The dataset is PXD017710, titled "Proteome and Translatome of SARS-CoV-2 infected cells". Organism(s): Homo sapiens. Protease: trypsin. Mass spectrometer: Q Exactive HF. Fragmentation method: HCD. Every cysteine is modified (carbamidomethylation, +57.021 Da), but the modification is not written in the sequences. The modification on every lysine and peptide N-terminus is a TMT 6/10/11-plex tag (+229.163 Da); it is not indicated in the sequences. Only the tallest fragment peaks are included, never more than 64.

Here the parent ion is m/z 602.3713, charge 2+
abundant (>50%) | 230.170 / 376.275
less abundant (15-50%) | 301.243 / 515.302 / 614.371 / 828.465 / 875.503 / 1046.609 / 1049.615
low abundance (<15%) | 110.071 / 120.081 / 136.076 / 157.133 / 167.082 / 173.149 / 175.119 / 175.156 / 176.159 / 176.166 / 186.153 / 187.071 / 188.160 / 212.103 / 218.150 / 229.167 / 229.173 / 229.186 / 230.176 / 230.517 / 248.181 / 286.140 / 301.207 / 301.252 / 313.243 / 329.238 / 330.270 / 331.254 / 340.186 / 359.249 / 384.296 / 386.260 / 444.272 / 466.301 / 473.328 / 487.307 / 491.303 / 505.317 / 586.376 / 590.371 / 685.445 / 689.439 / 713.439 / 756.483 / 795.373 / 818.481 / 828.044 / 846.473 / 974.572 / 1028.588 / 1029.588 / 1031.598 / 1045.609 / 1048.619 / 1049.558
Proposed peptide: VGEVVDK
Estimated confidence: 0.99
Modified residues: only the fixed ones; Bond coverage: 6 of 6; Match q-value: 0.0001; Protein match: Protein SAAL1 (SAAL1, Q96ER3); Protein positions: 203-209; Observed mass: 1202.728 Da; Residues whose order the peaks leave open: none
Fragment ions:
187.071 → GE internal
230.170 → whole tag
286.140 → GEV internal
301.243 → a1
329.238 → b1
359.249 → y1-17
376.275 → y1
386.260 → b2
487.307 → a3
491.303 → y2
515.302 → b3
586.376 → a4
590.371 → y3
614.371 → b4
685.445 → a5
689.439 → y4
713.439 → b5
818.481 → y5
828.465 → b6
875.503 → y6